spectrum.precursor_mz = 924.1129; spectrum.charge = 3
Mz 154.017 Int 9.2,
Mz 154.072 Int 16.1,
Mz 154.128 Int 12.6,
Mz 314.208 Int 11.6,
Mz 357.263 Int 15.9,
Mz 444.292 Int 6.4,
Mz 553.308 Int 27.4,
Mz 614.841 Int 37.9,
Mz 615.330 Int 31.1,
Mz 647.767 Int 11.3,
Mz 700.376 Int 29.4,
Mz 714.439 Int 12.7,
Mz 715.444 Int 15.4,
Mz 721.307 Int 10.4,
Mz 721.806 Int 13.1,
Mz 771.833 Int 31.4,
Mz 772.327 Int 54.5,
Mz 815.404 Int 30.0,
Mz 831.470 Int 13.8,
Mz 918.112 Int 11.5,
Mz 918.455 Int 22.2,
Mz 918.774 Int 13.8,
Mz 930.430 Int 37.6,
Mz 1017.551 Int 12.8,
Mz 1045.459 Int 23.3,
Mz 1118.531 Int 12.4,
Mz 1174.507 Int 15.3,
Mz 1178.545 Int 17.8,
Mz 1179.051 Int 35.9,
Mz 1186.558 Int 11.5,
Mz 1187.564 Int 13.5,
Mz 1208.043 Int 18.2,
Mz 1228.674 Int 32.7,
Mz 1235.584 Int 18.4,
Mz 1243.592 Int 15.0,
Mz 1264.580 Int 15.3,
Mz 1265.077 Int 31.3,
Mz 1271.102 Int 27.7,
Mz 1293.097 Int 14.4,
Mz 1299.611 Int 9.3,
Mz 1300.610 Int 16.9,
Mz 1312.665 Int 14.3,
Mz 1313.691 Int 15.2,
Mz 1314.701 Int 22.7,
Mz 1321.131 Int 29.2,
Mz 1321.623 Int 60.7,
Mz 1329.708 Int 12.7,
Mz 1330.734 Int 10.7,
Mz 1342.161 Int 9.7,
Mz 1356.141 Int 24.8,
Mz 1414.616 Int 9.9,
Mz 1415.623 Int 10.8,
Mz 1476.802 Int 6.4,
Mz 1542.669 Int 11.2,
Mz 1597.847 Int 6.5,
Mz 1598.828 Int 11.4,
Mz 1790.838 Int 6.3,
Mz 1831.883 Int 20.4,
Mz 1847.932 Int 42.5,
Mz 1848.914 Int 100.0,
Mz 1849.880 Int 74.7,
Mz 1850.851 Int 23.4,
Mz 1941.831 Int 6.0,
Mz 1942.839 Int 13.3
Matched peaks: [(1228.674, "y12"), (614.841, "y12 2+"), (1329.708, "y13"), (1476.802, "y14"), (1186.558, "y21 2+"), (1300.610, "y23 2+"), (357.263, "z3"), (444.292, "z4"), (715.444, "z7"), (1313.691, "z13"), (1597.847, "z15"), (1178.545, "z21 2+"), (647.767, "b11 2+"), (721.307, "b12 2+"), (1542.669, "b13"), (771.833, "b13 2+"), (553.308, "c5"), (700.376, "c6"), (815.404, "c7"), (930.430, "c8"), (1045.459, "c9"), (1174.507, "c10"), (1941.831, "c17"), (1208.043, "c22 2+"), (1264.580, "c23 2+"), (1321.131, "c24 2+"), (714.439, "y7-NH3"), (1017.551, "y10-NH3"), (918.112, "p-H2O 3+"), (314.208, "int(ISL)"), (721.806, "b12 2+ isotope"), (1179.051, "z21 2+ isotope"), (1265.077, "c23 2+ isotope"), (1314.701, "z13 isotope"), (1321.623, "c24 2+ isotope"), (1942.839, "c17 isotope")]
Likeliest peptide: LGDIHFDDDEHFTPPTSDTGISLLK [firm, 99%]
Modifications: none
Formula: C123H184N30O43
Monoisotopic mass: 2769.3134 Da
Precursor mass error: +1.3 ppm
Intensity explained: 53%
Bonds covered: 17 of 24
Precursor neutral mass: 2769.317 Da
Residues whose order the peaks leave open: L1-G2, D3-I4, P14-S17, T19-I21

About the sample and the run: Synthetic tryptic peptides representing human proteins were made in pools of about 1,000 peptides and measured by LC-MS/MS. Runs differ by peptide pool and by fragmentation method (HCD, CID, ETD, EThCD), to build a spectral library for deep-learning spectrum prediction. Sample conditions: run type: standard; material: synthetic tryptic peptide pool. Setup: Orbitrap Fusion ETD, EThcD. Material: synthetic peptides.